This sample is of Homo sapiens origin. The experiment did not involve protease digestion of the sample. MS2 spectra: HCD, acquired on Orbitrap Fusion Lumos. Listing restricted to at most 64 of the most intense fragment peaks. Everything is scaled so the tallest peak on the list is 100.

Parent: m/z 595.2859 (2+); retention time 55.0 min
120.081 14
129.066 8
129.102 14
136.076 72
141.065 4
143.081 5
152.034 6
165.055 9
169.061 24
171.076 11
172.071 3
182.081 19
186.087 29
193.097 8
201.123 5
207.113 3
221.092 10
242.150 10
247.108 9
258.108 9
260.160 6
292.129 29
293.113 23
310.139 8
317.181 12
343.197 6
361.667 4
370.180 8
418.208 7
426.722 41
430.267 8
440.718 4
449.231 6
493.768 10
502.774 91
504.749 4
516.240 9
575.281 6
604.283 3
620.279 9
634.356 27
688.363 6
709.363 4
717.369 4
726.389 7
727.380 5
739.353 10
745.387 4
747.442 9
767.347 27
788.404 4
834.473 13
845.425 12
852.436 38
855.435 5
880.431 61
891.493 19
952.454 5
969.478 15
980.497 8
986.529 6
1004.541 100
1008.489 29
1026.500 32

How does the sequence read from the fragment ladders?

The 2+ precursor ion, m/z 595.2859, has neutral mass 1188.557 Da.

y ladder, starting at 19.018 for water plus a proton, read from the C-terminus:
y1 182.081: +163.063 = Y
y2 310.139: +128.058 = Q
y? 726.389: +416.250 = an open gap
y? 855.435: +129.046 = E
y? 969.478: +114.043 = N
y? 1026.500: +57.022 = G
MH+ exceeds the last y ion by 163.06, corresponding to Y

Starting from a proton (1.007), the b series reads from the N-terminus:
b2 221.092: +220.085 = a gap that fits G + Y (order open)
b? 620.279: +399.187 = an open gap
b? 767.347: +147.068 = F
b? 880.431: +113.084 = L/I
b? 1008.489: +128.058 = Q
Final b -> MH+ less water: 163.06 = Y

Joining the ladders at b 620.279 and y 726.389: 156.10 = R

Peptide matched to the spectrum: YGNERFIQY, computed mass 1188.556 Da. These steps cannot tell L from I.

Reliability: confident, 99%
Fragment matches: y1 = 182.081 | y2 = 310.139 | y5 = 726.389 | y6 = 855.435 | y7 = 969.478 | y8 = 1026.500 | b2 = 221.092 | b5 = 620.279 | b6 = 767.347 | b7 = 880.431 | b7++ = 440.718 | b8 = 1008.489 | b8++ = 504.749 | y2-H2O = 292.129 | y2-NH3 = 293.113 | y5-NH3 = 709.363 | y7-NH3 = 952.454 | a2 = 193.097 | a6 = 739.353 | a7 = 852.436 | a8 = 980.497 | F immonium = 120.081 | Y immonium = 136.076